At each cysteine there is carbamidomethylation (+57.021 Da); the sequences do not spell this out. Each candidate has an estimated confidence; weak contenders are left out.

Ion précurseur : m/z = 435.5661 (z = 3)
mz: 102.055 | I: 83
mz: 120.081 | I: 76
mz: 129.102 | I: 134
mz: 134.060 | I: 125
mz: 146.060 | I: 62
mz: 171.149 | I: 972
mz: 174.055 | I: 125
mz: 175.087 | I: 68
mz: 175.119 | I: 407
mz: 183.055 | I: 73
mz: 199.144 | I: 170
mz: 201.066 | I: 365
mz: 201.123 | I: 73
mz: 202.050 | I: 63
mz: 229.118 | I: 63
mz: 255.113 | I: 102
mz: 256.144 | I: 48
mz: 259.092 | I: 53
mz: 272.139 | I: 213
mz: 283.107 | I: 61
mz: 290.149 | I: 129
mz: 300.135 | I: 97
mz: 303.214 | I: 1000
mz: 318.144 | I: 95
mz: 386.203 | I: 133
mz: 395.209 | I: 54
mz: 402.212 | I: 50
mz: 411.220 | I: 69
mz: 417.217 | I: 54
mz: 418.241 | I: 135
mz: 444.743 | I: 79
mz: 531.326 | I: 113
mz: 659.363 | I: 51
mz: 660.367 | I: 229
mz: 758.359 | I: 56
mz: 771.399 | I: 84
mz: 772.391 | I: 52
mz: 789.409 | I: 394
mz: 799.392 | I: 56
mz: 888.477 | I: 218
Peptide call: VVW[Dioxidation]VEEIDKR [60%]; else VVW[Dioxidation]VEELDKR [30%]
Precursor neutral mass: 1303.676 Da
Peak labels (top candidate):
* 102.055 = immonium E
* 171.149 = a2
* 175.119 = y1
* 199.144 = b2
* 201.123 = int. VE-CO
* 229.118 = int. VE
* 259.092 = int. EE
* 290.149 = int. VW[Dioxidation]-CO
* 303.214 = y2
* 318.144 = int. VW[Dioxidation]
* 386.203 = y6-H2O²⁺
* 395.209 = y6²⁺
* 417.217 = b3
* 418.241 = y3
* 444.743 = y7²⁺
* 531.326 = y4
* 660.367 = y5
* 771.399 = y6-H2O
* 789.409 = y6
* 888.477 = y7

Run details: Derived from Mus musculus. Experimental condition: strain: E14 mouse embryonic stem cells; material: cell lysate; genotype: stable expression of human PADI4; extract: cyclic peptide pull-down. Proteolysis was carried out with trypsin. The mass spectrometer used was Q Exactive, with HCD as the fragmentation method.